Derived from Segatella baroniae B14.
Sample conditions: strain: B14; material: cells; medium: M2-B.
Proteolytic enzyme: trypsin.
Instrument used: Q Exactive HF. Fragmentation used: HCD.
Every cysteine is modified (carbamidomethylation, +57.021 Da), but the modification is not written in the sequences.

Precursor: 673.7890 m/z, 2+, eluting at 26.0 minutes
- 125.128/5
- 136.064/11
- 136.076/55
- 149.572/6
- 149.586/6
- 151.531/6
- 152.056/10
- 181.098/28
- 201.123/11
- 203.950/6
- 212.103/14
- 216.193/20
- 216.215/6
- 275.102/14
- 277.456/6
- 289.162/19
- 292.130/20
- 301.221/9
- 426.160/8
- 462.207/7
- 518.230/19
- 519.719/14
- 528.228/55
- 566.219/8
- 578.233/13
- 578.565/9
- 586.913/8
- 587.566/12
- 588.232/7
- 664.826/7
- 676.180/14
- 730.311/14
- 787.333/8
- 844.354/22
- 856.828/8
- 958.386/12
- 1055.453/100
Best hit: YQPNGGPDGGDGGR [secure, 99%]
Mods: none
Calculated monoisotopic mass: 1345.5647 Da
Precursor mass error: -0.9 ppm
Explained intensity: 59%
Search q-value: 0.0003
Source protein: GTPase Obg (obg, D8E028)
Location: 31-44
Protein's organism: Segatella baroniae
Order taken from the database: Y1-Q2, P3-N4, P7-D8, G9-D11, G12-R14
Annotation:
136.08  imm Y
212.10  int(PN)
275.10  b2-NH3
289.16  y3
292.13  b2
518.23  y6
519.72  y12-NH3^2
528.23  y12^2
730.31  y8
787.33  y9
844.35  y10
1055.45  y12